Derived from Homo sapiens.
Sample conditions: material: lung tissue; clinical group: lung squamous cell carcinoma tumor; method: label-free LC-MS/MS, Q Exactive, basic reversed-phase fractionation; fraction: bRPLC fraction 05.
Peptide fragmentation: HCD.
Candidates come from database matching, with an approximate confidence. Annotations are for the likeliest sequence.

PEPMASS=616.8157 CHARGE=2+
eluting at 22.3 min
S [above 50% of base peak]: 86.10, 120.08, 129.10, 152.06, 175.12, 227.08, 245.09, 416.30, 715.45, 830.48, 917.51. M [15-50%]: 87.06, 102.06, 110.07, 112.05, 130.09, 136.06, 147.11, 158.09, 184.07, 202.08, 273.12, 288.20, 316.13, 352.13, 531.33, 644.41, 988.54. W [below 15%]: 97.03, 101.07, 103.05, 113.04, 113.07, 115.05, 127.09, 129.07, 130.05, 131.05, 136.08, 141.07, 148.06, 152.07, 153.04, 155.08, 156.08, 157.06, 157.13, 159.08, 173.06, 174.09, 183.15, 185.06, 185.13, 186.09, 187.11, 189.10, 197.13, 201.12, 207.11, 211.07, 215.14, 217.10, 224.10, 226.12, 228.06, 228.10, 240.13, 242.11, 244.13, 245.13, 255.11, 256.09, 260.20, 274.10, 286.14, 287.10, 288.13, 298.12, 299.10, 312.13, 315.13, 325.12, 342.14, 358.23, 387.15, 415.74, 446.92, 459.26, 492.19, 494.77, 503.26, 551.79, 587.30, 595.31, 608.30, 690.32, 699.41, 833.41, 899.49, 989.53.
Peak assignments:
y1 +R	175.12
y2 +I	288.20
y3 +K	416.30
y4 +D	531.33
y5 +L	644.41
y6 +A	715.45
y6++	358.23
y7 +D	830.48
y7++	415.74
y8 +S	917.51
y8++	459.26
y9 +A	988.54
y9++	494.77
b1 +(+43.01)-S	131.05
b2 +N	245.09
b3 +A	316.13
y1-NH3	158.09
y8-H2O	899.49
b2-H2O	227.08
b2-NH3	228.06
b3-H2O	298.12
b3-NH3	299.10
a1	103.05
a3	288.13
precursor-NH3++	608.30
int. AS-H2O	141.07
int. AL-CO	157.13
int. AS	159.08
int. AL	185.13
int. NA	186.09
int. DK	244.13
int. NAS-H2O	255.11
int. ASD-H2O	256.09
int. NAS	273.12
int. ASD	274.10
Imm-L/I	86.10
Imm-N	87.06
Candidates, best first:
1. (+43.01)-SNASDALDKIR (0.99)
PTMs: carbamylation on the N-terminus
Elemental formula: C49H85N17O20
Neutral mass: 1231.617 Da
Order taken from the database: none